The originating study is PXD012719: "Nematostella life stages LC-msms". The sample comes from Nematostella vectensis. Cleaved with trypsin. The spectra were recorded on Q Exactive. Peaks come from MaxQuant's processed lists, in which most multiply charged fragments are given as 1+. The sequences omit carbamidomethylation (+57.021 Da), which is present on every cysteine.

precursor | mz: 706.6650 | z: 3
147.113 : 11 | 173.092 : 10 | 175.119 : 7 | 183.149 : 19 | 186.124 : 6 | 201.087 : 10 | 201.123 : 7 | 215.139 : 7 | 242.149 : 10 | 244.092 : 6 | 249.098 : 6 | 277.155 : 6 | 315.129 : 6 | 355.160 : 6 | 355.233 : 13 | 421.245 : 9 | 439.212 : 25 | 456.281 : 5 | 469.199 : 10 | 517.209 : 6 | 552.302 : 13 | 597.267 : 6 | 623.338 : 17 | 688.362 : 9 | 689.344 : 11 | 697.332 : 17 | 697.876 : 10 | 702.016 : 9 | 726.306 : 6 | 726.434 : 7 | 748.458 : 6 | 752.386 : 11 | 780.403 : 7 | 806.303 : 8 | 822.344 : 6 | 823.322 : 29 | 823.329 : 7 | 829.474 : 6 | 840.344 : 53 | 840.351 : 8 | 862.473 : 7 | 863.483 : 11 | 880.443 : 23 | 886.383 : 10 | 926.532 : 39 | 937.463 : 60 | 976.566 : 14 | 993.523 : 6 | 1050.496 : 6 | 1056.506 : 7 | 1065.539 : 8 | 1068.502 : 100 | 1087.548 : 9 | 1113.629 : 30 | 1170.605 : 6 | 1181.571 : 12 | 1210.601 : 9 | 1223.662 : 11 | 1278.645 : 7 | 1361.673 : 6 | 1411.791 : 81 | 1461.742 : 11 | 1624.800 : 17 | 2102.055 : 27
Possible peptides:
#1 AENGPQENPIMGQEAIYEK | 99%
Modified residues: none | Elemental formula: C90H140N24O33S | Precursor mass error: -0.2 ppm | Share of listed intensity explained: 41% | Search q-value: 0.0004 | Source protein: NTF2 domain-containing protein (NEMVEDRAFT_v1g38704, A7RFQ7) | Order not shown by the fragments: A1-E2, G4-P5, Y17-E18
Peak annotations: 147.113: y_1+ | 173.092: a_2+ | 201.087: b_2+ | 315.129: b_3+ | 355.160: PQE internal | 439.212: y_3+ | 469.199: b_5+ | 552.302: y_4+ | 597.267: b_6+ | 623.338: y_5+ | 726.306: b_7+ | 752.386: y_6+ | 822.344: b_8-H2O+ | 823.322: b_8-NH3+ | 840.351: b_8+ | 880.443: y_7+ | 937.463: y_8+ | 1050.496: b_10+ | 1068.502: y_9+ | 1181.571: y_10+ | 1278.645: y_11+